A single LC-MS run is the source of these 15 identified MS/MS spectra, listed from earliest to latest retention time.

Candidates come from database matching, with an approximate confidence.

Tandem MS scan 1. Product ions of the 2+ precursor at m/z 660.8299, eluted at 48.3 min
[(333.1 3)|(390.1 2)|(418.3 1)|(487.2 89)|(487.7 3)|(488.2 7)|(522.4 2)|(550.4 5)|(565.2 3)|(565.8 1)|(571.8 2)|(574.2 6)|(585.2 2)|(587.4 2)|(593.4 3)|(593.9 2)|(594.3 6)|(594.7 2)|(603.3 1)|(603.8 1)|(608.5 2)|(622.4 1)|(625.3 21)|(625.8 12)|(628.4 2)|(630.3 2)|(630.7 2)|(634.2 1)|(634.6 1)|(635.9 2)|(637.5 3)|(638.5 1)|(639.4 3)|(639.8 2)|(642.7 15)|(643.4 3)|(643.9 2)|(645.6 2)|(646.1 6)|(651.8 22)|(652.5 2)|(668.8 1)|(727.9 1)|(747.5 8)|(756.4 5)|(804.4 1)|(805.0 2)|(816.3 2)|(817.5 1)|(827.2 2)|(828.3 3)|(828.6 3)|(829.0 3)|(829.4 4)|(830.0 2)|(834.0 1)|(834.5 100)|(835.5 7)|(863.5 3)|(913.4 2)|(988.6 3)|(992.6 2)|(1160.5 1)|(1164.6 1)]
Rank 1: [+304.2071]-LSGNASPGPGC[+57.0215]
How sure: 0.99
Competing matches: none
Calculated monoisotopic mass: 1319.6464 Da | Precursor neutral mass: 1319.645 Da
Peak annotations: 333.1 y3; 390.1 y4; 487.2 y5; 574.2 y6; 747.5 b5; 834.5 b6; 988.6 b8; 651.8 prec-H2O++; 835.5 b6 iso1

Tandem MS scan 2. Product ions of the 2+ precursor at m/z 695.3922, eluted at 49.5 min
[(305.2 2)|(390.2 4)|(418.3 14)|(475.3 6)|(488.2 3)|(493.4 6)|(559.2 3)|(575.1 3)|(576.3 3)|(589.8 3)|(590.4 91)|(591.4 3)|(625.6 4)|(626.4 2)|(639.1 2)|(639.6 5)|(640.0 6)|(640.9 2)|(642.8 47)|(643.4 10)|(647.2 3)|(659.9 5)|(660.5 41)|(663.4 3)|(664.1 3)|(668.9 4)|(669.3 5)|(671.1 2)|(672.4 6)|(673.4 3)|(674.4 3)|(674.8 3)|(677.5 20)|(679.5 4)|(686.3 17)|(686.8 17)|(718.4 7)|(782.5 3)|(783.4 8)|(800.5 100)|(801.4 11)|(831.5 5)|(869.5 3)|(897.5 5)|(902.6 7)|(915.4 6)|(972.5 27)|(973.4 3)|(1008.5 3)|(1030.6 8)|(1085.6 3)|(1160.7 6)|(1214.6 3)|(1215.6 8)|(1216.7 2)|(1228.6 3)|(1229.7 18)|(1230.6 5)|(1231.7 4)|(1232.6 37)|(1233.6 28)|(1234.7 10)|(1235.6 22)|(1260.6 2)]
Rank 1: [+304.2071]-LGDQLAQGQR
How sure: 0.99
Competing matches: none
Calculated monoisotopic mass: 1388.7697 Da | Precursor neutral mass: 1388.770 Da
Peak annotations: 488.2 y4; 559.2 y5; 672.4 y6; 800.5 y7; 915.4 y8; 972.5 y9; 418.3 b1; 475.3 b2; 590.4 b3; 718.4 b4; 831.5 b5; 902.6 b6; 1030.6 b7; 1215.6 b9; 782.5 y7-H2O; 783.4 y7-NH3; 897.5 y8-H2O; 390.2 a1; 686.3 prec-H2O++; 591.4 b3 iso1; 673.4 y6 iso1; 801.4 y7 iso1; 973.4 y9 iso1; 1216.7 b9 iso1

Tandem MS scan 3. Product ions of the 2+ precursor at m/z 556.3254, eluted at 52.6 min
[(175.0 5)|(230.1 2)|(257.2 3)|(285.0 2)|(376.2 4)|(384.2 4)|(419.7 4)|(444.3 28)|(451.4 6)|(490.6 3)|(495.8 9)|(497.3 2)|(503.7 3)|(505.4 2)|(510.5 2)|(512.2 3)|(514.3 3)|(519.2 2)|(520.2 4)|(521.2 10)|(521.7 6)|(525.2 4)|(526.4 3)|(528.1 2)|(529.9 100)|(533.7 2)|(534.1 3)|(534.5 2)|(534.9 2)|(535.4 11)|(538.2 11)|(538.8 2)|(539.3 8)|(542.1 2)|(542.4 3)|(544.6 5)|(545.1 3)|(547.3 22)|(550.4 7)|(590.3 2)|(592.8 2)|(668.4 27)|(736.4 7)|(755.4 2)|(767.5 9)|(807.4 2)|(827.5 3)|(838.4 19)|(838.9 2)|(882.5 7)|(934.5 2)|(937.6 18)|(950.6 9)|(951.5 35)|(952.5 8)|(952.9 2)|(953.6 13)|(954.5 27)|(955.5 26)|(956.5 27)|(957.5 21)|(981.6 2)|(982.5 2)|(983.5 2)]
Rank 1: [+304.2071]-AYEVAVR
How sure: 0.99
Competing matches: none
Calculated monoisotopic mass: 1110.6358 Da | Precursor neutral mass: 1110.636 Da
Peak annotations: 175.0 y1; 444.3 y4; 736.4 y6; 376.2 b1; 668.4 b3; 767.5 b4; 838.4 b5; 937.6 b6; 257.2 y2-NH3; 521.2 b2-H2O; 547.3 prec-H2O++

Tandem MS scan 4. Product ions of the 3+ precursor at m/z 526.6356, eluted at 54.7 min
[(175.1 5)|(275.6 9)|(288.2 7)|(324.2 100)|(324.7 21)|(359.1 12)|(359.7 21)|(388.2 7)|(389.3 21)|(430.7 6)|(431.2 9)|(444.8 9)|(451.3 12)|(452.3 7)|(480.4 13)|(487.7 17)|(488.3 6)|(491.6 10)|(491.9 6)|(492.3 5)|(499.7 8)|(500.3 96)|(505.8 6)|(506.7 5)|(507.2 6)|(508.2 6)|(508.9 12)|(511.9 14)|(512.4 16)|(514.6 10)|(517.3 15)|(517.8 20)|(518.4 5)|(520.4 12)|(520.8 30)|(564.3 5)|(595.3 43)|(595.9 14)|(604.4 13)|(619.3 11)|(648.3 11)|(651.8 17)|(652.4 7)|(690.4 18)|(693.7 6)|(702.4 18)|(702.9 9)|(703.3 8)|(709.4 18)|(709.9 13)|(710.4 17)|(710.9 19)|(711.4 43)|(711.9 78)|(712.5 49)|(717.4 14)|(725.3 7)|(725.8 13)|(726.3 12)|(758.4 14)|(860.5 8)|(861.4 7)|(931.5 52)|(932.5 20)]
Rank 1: [+304.2071]-RADAGIATELTR
How sure: 0.99
Competing matches: none
Calculated monoisotopic mass: 1576.8858 Da | Precursor neutral mass: 1576.885 Da
Peak annotations: 175.1 y1; 389.3 y3; 619.3 y5; 690.4 y6; 860.5 y8; 431.2 y8++; 931.5 y9; 324.2 b3++; 359.7 b4++; 388.2 b5++; 444.8 b6++; 480.4 b7++; 595.3 b9++; 651.8 b10++; 702.4 b11++; 500.3 y4-H2O; 758.4 b5-NH3; 520.8 prec-H2O+++; 932.5 y9 iso1

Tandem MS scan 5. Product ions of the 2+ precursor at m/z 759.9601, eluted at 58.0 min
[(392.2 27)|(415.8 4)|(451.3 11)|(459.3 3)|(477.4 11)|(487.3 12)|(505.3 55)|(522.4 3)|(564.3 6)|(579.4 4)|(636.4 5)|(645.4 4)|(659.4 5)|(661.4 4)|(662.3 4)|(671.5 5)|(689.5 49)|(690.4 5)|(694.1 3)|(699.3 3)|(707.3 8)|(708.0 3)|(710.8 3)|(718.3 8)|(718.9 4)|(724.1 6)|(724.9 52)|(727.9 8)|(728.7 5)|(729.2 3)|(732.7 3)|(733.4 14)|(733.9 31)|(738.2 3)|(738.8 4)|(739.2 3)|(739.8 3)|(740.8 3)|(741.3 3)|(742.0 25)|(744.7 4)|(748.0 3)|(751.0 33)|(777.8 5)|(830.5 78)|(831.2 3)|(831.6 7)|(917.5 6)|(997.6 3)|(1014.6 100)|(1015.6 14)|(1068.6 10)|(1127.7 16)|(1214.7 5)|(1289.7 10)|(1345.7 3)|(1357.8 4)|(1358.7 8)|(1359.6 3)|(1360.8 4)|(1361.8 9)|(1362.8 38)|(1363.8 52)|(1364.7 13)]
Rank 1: [+304.2071]-SLPSPPGGAK[+304.2071]
How sure: 0.99
Competing matches: none
Calculated monoisotopic mass: 1517.9063 Da | Precursor neutral mass: 1517.906 Da
Peak annotations: 451.3 y1; 522.4 y2; 579.4 y3; 636.4 y4; 733.4 y5; 830.5 y6; 415.8 y6++; 917.5 y7; 459.3 y7++; 1014.6 y8; 1127.7 y9; 564.3 y9++; 392.2 b1; 505.3 b2; 689.5 b4; 1068.6 b9; 487.3 b2-H2O; 671.5 b4-H2O; 477.4 a2; 661.4 a4; 751.0 prec-H2O++; 690.4 b4 iso1; 1015.6 y8 iso1

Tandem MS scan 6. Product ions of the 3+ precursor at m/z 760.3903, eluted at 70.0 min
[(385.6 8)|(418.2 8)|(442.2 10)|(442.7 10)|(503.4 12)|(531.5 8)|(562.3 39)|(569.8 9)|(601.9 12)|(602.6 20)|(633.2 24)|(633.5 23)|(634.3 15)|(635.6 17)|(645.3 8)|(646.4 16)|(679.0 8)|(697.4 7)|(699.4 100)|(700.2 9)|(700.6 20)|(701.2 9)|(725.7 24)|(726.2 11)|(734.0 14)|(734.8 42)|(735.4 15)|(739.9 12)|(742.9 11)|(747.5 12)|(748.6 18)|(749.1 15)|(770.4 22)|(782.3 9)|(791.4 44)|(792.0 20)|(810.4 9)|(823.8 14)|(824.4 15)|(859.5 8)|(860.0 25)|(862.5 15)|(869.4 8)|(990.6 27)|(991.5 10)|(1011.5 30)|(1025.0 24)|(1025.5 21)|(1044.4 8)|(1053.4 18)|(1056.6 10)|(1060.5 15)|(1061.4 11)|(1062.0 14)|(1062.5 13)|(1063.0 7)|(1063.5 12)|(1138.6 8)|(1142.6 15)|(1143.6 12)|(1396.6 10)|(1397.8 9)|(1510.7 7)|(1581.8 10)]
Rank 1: [+304.2071]-ILTDDQFSGDLHAGGSSVR
How sure: 0.99
Competing matches: none
Calculated monoisotopic mass: 2278.1514 Da | Precursor neutral mass: 2278.149 Da
Peak annotations: 562.3 y6; 633.2 y7; 770.4 y8; 385.6 y8++; 442.7 y9++; 1142.6 y12; 645.3 y13++; 418.2 b1; 531.5 b2; 747.5 b4; 862.5 b5; 990.6 b6; 1396.6 b10; 859.5 b13++; 1053.4 b18++; 503.4 a2; 824.4 y16++ or b12++; 991.5 b6 iso1; 1143.6 y12 iso1; 1397.8 b10 iso1

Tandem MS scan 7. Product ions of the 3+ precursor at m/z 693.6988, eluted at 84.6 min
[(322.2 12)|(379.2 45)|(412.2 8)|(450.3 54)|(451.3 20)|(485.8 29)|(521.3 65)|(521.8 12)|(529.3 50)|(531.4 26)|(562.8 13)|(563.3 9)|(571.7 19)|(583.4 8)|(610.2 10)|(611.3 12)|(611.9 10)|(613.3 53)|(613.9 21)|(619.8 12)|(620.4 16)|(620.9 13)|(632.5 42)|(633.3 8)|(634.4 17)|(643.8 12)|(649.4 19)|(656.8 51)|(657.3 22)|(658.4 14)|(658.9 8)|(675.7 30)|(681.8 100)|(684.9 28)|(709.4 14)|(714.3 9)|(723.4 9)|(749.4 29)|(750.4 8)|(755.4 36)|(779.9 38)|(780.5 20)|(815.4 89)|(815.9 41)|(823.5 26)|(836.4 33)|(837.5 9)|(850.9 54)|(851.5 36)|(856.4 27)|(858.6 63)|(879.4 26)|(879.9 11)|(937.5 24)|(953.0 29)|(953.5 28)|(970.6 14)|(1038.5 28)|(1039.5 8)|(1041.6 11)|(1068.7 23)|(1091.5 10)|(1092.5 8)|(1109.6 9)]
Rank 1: [+304.2071]-AAYVGGFATTSDLAAGFR
How sure: 0.99
Competing matches: none
Calculated monoisotopic mass: 2078.0757 Da | Precursor neutral mass: 2078.075 Da
Peak annotations: 322.2 y2; 379.2 y3; 450.3 y4; 521.3 y5; 634.4 y6; 749.4 y7; 836.4 y8; 937.5 y9; 1038.5 y10; 1109.6 y11; 709.4 b4; 823.5 b6; 970.6 b7; 1041.6 b8; 723.4 b12++; 779.9 b13++; 815.4 b14++; 850.9 b15++; 879.4 b16++; 953.0 b17++; 562.8 b9-H2O++; 613.3 b10-H2O++; 714.3 b12-H2O++; 451.3 y4 iso1; 750.4 y7 iso1; 837.5 y8 iso1; 1039.5 y10 iso1

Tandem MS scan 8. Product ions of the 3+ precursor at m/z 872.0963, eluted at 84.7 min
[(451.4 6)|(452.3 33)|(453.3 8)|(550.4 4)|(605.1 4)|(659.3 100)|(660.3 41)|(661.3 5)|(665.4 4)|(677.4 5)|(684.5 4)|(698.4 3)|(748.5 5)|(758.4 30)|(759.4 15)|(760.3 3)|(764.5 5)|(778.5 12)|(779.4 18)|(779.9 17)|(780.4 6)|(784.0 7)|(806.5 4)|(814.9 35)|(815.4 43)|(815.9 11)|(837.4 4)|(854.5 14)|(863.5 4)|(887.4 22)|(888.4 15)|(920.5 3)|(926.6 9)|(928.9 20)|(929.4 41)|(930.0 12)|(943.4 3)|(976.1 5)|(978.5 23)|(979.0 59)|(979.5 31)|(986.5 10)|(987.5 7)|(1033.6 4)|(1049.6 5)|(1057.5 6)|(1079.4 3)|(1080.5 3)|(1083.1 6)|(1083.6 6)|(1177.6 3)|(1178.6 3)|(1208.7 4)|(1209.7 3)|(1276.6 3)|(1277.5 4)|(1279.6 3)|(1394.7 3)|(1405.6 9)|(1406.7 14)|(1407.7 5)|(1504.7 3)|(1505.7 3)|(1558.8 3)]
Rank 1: [+304.2071]-FPQTPEGFADYAVEVPSQGDR
How sure: 0.99
Competing matches: none
Calculated monoisotopic mass: 2613.2672 Da | Precursor neutral mass: 2613.267 Da
Peak annotations: 659.3 y6; 758.4 y7; 887.4 y8; 986.5 y9; 1057.5 y10; 1406.7 y13; 452.3 b1; 677.4 b3; 778.5 b4; 1208.7 b8; 1279.6 b9; 1394.7 b10; 779.4 b11++; 814.9 b12++; 929.4 b14++; 979.0 b15++; 453.3 b1 iso1; 660.3 y6 iso1; 759.4 y7 iso1; 888.4 y8 iso1; 1209.7 b8 iso1; 1407.7 y13 iso1

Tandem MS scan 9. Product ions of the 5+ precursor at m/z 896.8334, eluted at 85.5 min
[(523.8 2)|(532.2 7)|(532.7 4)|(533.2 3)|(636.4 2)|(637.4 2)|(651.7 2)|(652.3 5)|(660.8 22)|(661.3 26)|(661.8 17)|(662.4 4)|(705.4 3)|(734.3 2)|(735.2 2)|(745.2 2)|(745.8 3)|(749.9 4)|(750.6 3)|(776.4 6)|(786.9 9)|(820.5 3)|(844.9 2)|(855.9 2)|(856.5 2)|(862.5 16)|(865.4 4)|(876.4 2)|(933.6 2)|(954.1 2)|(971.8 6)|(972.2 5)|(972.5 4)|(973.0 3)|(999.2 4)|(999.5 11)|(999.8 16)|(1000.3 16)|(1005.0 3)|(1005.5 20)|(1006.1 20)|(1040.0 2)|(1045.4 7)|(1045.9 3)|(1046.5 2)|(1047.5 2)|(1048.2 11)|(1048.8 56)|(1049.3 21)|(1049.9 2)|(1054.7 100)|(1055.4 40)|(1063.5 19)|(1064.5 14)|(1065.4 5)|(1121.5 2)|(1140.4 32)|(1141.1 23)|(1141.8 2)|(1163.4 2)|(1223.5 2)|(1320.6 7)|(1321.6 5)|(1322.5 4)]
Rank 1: [+304.2071]-AELSDLTGTDQSELDPHRPFIDAVTFPC[+57.0215]PTC[+57.0215]QETATR
How sure: 0.90
Competing matches: none
Calculated monoisotopic mass: 4479.1283 Da | Precursor neutral mass: 4479.131 Da
Peak annotations: 865.4 y7; 1063.5 y9; 1223.5 y10; 1320.6 y11; 661.3 y11++; 820.5 b5; 933.6 b6; 1005.5 b25+++; 1140.4 b28+++; 1064.5 y9 iso1; 1321.6 y11 iso1

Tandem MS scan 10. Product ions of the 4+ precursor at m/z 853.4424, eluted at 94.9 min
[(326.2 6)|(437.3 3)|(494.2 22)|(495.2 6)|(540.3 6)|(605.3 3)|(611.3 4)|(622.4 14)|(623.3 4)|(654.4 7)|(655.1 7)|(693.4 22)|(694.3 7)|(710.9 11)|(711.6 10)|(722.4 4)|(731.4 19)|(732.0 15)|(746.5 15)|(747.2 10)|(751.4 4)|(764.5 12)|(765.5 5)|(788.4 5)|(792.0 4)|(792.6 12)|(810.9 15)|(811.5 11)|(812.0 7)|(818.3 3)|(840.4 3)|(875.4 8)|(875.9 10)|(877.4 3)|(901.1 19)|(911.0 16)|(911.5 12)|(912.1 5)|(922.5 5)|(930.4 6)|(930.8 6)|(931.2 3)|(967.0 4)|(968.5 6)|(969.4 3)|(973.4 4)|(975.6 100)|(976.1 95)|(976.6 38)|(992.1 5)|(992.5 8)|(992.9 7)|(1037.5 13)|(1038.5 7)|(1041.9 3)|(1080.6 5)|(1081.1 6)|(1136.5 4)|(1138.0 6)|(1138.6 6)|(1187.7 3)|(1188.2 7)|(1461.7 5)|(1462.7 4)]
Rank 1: [+304.2071]-VAIGNLAHQVLAEEAEPLDVDASAAQGFDR
How sure: 0.99
Competing matches: none
Calculated monoisotopic mass: 3409.7439 Da | Precursor neutral mass: 3409.740 Da
Peak annotations: 437.3 y3; 494.2 y4; 622.4 y5; 693.4 y6; 764.5 y7; 922.5 y9; 1037.5 y10; 1136.5 y11; 1461.7 y14; 731.4 y14++; 654.4 b10++; 710.9 b11++; 746.5 b12++; 810.9 b13++; 875.9 b14++; 911.0 b15++; 975.6 b16++; 1187.7 b20++; 605.3 y5-NH3; 495.2 y4 iso1; 623.3 y5 iso1; 694.3 y6 iso1; 765.5 y7 iso1; 1038.5 y10 iso1; 1462.7 y14 iso1

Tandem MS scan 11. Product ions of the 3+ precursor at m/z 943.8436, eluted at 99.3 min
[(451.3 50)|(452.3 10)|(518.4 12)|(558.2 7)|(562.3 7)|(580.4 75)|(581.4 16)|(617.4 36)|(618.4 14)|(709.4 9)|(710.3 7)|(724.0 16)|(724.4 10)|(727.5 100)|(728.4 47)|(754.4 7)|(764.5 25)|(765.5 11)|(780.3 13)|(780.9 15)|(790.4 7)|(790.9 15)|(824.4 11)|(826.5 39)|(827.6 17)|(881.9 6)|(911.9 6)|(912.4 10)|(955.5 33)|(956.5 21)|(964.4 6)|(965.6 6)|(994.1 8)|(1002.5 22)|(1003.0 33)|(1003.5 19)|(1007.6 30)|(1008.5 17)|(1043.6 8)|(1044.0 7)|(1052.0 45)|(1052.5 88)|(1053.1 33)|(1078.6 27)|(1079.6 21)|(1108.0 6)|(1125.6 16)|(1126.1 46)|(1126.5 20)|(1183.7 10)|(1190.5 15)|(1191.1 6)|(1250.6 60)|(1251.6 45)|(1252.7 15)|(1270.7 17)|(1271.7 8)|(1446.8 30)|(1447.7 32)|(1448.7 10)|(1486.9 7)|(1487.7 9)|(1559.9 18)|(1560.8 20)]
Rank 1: [+304.2071]-NVVFDQAGDPVLSDIEVFEK[+304.2071]
How sure: 0.99
Competing matches: none
Calculated monoisotopic mass: 2828.5093 Da | Precursor neutral mass: 2828.509 Da
Peak annotations: 451.3 y1; 580.4 y2; 727.5 y3; 826.5 y4; 955.5 y5; 1183.7 y7; 1270.7 y8; 790.9 y11++; 912.4 y14++; 518.4 b2; 617.4 b3; 764.5 b4; 1007.6 b6; 1078.6 b7; 1250.6 b9; 1446.8 b11; 724.0 b11++; 1559.9 b12; 780.9 b12++; 824.4 b13++; 1002.5 b16++; 1052.5 b17++; 1126.1 b18++; 1190.5 b19++; 562.3 y2-H2O; 709.4 y3-H2O; 452.3 y1 iso1; 581.4 y2 iso1; 618.4 b3 iso1; 728.4 y3 iso1; 765.5 b4 iso1; 827.6 y4 iso1; 956.5 y5 iso1; 1008.5 b6 iso1; 1079.6 b7 iso1; 1251.6 b9 iso1; 1271.7 y8 iso1; 1447.7 b11 iso1; 1560.8 b12 iso1

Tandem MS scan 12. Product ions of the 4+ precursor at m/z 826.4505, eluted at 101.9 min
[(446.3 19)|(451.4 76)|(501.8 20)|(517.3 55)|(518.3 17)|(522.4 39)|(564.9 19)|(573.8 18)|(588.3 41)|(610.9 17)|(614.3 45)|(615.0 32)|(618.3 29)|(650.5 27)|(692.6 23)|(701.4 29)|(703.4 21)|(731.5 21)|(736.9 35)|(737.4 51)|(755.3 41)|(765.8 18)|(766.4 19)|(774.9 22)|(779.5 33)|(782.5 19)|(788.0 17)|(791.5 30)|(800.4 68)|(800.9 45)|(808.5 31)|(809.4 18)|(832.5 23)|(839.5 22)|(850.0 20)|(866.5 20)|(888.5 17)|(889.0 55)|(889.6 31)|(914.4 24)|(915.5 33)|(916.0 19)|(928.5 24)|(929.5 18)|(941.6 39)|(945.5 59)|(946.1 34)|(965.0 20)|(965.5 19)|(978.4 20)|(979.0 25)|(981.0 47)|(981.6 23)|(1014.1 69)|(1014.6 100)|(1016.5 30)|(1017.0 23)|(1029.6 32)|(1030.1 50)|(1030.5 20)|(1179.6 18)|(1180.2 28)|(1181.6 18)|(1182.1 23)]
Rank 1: [+304.2071]-IGLDELGGSVDGTVIVVC[+57.0215]GDTPLLTGATLR
How sure: 0.90
Competing matches: none
Calculated monoisotopic mass: 3301.7764 Da | Precursor neutral mass: 3301.773 Da
Peak annotations: 517.3 y5; 618.3 y6; 731.5 y7; 941.6 y9; 1029.6 y20++; 1179.6 y24++; 588.3 b3; 703.4 b4; 832.5 b5; 945.5 b6; 915.5 b16++; 965.0 b17++; 1181.6 b21++; 518.3 y5 iso1

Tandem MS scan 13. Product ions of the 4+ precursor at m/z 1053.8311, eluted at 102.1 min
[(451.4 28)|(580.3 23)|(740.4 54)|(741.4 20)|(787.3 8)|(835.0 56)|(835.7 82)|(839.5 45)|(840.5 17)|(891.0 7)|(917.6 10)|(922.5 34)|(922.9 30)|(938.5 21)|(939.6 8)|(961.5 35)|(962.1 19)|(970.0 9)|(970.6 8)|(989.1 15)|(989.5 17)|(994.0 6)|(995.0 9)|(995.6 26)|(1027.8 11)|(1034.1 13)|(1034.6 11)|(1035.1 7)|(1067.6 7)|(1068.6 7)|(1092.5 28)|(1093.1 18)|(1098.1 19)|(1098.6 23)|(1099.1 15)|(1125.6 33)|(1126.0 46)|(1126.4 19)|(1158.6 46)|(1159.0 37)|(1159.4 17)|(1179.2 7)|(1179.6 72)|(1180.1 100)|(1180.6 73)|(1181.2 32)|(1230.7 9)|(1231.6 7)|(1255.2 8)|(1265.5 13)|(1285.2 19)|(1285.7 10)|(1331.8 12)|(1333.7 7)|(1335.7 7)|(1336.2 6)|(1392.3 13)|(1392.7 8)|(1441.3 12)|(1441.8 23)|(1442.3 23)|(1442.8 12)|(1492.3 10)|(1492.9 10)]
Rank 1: [+304.2071]-DLALELNYK[+304.2071]PTAEGAYPITLVTYEVVC[+57.0215]EK[+304.2071]
How sure: 0.99
Competing matches: none
Calculated monoisotopic mass: 4211.2897 Da | Precursor neutral mass: 4211.295 Da
Peak annotations: 451.4 y1; 580.3 y2; 740.4 y3; 839.5 y4; 938.5 y5; 1067.6 y6; 1230.7 y7; 1331.8 y8; 835.0 b9++; 1034.1 b13++; 1098.6 b15++; 1179.6 b16++; 1285.2 b18++; 1335.7 b19++; 1441.3 b21++; 1492.3 b22++; 741.4 y3 iso1; 840.5 y4 iso1; 939.6 y5 iso1; 1231.6 y7 iso1

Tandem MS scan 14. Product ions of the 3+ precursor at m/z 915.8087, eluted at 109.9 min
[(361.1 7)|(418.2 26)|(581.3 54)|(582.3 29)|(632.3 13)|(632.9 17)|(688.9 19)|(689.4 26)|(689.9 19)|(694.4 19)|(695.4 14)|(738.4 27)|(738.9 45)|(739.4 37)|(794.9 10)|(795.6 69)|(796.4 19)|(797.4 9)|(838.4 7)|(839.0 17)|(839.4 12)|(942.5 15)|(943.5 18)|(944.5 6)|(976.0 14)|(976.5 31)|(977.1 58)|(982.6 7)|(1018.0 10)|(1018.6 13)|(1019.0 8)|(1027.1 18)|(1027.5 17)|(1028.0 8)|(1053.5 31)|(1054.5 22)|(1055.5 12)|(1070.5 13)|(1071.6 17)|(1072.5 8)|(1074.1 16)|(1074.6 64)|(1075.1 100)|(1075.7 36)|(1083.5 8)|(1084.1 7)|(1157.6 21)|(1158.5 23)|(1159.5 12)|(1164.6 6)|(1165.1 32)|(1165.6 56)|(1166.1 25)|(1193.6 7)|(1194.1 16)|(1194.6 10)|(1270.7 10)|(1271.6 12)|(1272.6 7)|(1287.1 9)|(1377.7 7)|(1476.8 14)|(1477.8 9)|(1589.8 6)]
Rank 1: [+304.2071]-SC[+57.0215]SDIDAPLLVISQFTLYGDAR
How sure: 0.99
Competing matches: none
Calculated monoisotopic mass: 2744.4016 Da | Precursor neutral mass: 2744.404 Da
Peak annotations: 361.1 y3; 418.2 y4; 581.3 y5; 694.4 y6; 942.5 y8; 1070.5 y9; 1157.6 y10; 1270.7 y11; 982.6 b6; 1053.5 b7; 632.3 b9++; 688.9 b10++; 738.4 b11++; 794.9 b12++; 976.5 b15++; 1164.6 b18++; 1193.6 b19++; 1074.1 b17-H2O++; 839.4 a5; 1054.5 b7 iso1

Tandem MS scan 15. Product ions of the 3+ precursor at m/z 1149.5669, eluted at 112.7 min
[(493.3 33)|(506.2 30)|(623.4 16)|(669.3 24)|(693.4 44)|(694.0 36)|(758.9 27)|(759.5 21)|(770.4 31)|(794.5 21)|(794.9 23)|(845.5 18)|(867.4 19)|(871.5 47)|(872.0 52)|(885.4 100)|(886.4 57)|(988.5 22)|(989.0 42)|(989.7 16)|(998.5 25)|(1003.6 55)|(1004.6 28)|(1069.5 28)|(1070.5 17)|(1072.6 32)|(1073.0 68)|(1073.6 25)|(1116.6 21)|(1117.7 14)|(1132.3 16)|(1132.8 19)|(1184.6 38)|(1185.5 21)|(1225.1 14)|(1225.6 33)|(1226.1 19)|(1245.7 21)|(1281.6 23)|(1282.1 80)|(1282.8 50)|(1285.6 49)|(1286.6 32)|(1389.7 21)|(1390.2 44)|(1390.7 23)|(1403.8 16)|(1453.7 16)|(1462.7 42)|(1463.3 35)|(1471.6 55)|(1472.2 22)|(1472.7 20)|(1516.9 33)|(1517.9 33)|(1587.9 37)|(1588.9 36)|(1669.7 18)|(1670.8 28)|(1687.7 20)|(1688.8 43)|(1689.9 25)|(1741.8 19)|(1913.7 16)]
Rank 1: [+304.2071]-ALQDATVLESALATADTWTDALDTYDTDR
How sure: 0.99
Competing matches: none
Calculated monoisotopic mass: 3445.6697 Da | Precursor neutral mass: 3445.679 Da
Peak annotations: 506.2 y4; 669.3 y5; 770.4 y6; 885.4 y7; 998.5 y8; 1069.5 y9; 1184.6 y10; 1285.6 y11; 1471.6 y12; 1687.7 y14; 1003.6 b7; 1116.6 b8; 1245.7 b9; 623.4 b9++; 1403.8 b11; 1516.9 b12; 758.9 b12++; 1587.9 b13; 794.5 b13++; 1688.8 b14; 988.5 b17++; 1132.3 b19++; 1225.6 b21++; 1282.1 b22++; 1389.7 b24++; 867.4 y7-H2O; 1453.7 y12-H2O; 1669.7 y14-H2O; 1072.6 b18-H2O++; 886.4 y7 iso1; 1004.6 b7 iso1; 1070.5 y9 iso1; 1117.7 b8 iso1; 1185.5 y10 iso1; 1286.6 y11 iso1; 1517.9 b12 iso1; 1588.9 b13 iso1; 1689.9 b14 iso1

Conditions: The sample under study is from Streptomyces formicae. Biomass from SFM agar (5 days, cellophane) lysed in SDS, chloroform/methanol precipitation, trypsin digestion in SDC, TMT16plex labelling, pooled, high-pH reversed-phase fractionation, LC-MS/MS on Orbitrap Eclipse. The sample: material: whole-cell biomass; medium: SFM agar; time: 5 days growth. The digesting enzyme was trypsin. Recorded with CID fragmentation (instrument: Orbitrap Eclipse). Fragments were measured at unit resolution, so match them within 0.5 m/z.